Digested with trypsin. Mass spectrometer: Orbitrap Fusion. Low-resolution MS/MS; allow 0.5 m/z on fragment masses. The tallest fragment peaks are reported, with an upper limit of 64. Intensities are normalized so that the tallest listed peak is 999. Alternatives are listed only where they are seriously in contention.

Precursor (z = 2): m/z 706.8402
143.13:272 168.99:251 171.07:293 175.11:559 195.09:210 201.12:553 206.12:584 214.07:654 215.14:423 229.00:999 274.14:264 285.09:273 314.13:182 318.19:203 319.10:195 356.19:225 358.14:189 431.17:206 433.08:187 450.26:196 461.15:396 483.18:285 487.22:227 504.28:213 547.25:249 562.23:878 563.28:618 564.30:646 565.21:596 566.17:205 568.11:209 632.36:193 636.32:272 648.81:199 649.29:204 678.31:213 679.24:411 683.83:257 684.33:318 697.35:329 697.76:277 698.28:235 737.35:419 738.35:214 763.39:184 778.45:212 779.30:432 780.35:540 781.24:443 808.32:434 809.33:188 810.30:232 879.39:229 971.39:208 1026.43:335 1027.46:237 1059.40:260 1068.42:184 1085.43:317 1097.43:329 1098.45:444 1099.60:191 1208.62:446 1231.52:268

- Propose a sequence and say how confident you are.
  {"VEVNYATADMTAK": "99%"}

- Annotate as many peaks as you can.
  y3 319.10, y4 450.26, y6 636.32, y7 737.35, y8 808.32, y9 971.39, y10 1085.43, b2 229.00, y4-NH3 433.08, y5-H2O 547.25, y10-NH3 1068.42, a2 201.12, p-H2O(2+) 697.76, y7 M+1 738.35, y8 M+1 809.33